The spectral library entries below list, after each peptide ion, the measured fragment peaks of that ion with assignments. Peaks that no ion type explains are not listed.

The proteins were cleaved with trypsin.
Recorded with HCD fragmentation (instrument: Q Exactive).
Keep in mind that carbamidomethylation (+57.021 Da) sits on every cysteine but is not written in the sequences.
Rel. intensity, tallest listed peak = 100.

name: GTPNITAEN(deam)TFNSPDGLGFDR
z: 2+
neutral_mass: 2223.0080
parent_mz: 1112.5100
Peak;mass/charge;int;label
1;175.119;37;y1
2;184.107;11;internal PN-28
3;212.102;100;internal PN
4;213.087;34;internal PD
5;238.120;9;b3-18
6;325.185;40;internal PNI
7;426.235;13;internal TPNI
8;465.246;21;b5-18
9;466.230;12;b5-17
10;483.259;14;b5
11;494.232;50;y4
12;566.296;10;b6-18
13;637.339;11;b7-18
14;664.338;92;y6
15;876.422;75;y8
16;963.452;53;y9
17;1024.956;13;y19-17(2+)
18;1033.469;10;y19(2+)
19;1060.458;16;y10-17
20;1077.493;43;y10
21;1224.552;27;y11
22;1325.596;30;y12
23;1440.642;47;y13
24;1569.663;30;y14
25;1640.706;32;y15
26;1741.769;48;y16
//
Conf.: 0.99

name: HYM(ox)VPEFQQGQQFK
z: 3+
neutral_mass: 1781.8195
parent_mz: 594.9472
Peak;mass/charge;int;label
1;110.071;20;imm H
2;120.081;100;imm F
3;129.102;16;y1-18
4;130.086;7;y1-17
5;147.113;14;y1
6;186.087;11;internal QG
7;199.107;8;internal PE-28
8;227.102;21;internal PE
9;273.133;7;a2
10;276.133;11;internal FQ
11;294.180;10;y2
12;301.129;19;b2
13;314.145;12;internal QQG
14;374.171;4;internal PEF
15;384.166;4;b3-64
16;387.165;5;b6(2+)
17;404.227;6;y3-18
18;405.212;10;y3-17
19;422.239;6;y3
20;430.152;12;b3-18
21;448.162;24;b3
22;483.236;6;b4-64
23;519.238;13;a4
24;533.272;5;y4-17
25;547.233;69;b4
26;590.285;5;y5-17
27;607.319;31;y5
28;709.329;6;b6-64
29;718.353;20;y6-17
30;735.376;17;y6
31;745.333;4;b12(2+)
32;773.327;34;b6
33;846.408;15;y7-17
34;863.436;6;y7
35;920.395;4;b7
36;1010.499;5;y8
//
Conf.: 0.99

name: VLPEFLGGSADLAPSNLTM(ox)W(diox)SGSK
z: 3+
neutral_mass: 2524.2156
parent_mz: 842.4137
Peak;mass/charge;int;label
1;120.081;12;imm F
2;129.102;18;y1-18
3;130.086;9;y1-17
4;147.113;19;y1
5;157.097;18;internal PS-28
6;185.092;24;internal PS
7;185.165;75;a2
8;199.107;14;internal PE-28
9;213.160;35;b2
10;227.102;54;internal PE
11;234.145;9;y2
12;281.123;21;internal PSN-18
13;291.166;28;y3
14;299.136;32;internal PSN
15;374.170;61;internal PEF
16;378.197;98;y4
17;412.219;18;internal PSNL
18;487.255;39;internal LPEF
19;544.273;10;internal PEFLG
20;578.262;12;y5-18
21;586.319;23;b5
22;619.279;44;y11-18(2+)
23;628.284;81;y11(2+)
24;699.408;25;b6
25;743.295;21;y6
26;780.351;26;y7-64
27;826.339;12;y7-18
28;844.347;50;y7
29;957.436;17;y8
30;1007.474;10;y9-64
31;1071.475;22;y9
32;1086.539;28;b11
33;1158.511;24;y10
34;1191.563;60;y11-64
35;1237.551;24;y11-18
36;1255.560;100;y11
//
Conf.: 0.90

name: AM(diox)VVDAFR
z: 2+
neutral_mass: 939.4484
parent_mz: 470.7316
Peak;mass/charge;int;label
1;120.081;28;imm F
2;158.092;9;y1-17
3;175.119;31;y1
4;207.080;42;a2
5;235.074;100;b2
6;305.160;8;y2-17
7;334.142;12;b3
8;393.223;44;y3
9;508.250;35;y4
10;607.319;49;y5
11;706.387;57;y6
12;869.417;7;y7
//
Conf.: 0.90